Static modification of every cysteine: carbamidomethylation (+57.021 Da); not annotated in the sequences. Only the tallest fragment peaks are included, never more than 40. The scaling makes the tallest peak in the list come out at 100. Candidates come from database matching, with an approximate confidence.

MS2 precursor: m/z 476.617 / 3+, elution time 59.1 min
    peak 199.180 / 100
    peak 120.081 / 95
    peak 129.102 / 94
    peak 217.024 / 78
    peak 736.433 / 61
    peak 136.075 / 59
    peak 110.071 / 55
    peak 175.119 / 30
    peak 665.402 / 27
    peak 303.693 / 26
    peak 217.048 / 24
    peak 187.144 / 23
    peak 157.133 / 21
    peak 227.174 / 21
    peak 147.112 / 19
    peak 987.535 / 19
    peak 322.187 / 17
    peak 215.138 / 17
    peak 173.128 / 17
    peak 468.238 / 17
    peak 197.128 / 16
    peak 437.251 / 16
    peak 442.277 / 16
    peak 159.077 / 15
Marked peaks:
175.119	y1
665.402	y5
736.433	y6
437.251	y7++
987.535	y8
227.174	b2
199.180	a2
187.144	IT-CO internal
197.128	IT-H2O internal
215.138	IT internal
110.071	imm H
136.075	imm Y
Proposed sequence: LLITNHAYLLTR
How sure: firm
Share of listed intensity explained: 50%
Backbone bonds with an ion: 6 of 11
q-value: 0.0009
Source protein: 3'-5' exonuclease DinG (dinG, A0AAX1K382)
Organism: Streptococcus mutans
Measured neutral mass: 1426.829 Da
Order taken from the database: I3-T4, Y8-T11

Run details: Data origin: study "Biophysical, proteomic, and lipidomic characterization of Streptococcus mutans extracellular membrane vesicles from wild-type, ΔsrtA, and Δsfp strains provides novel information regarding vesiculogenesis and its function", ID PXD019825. Sample origin: Streptococcus mutans serotype C. Experimental condition: material: cytoplasmic membrane; medium: Terleckyj defined medium; genotype: srtA deletion. Digest: trypsin. Analysis was carried out on Q Exactive HF.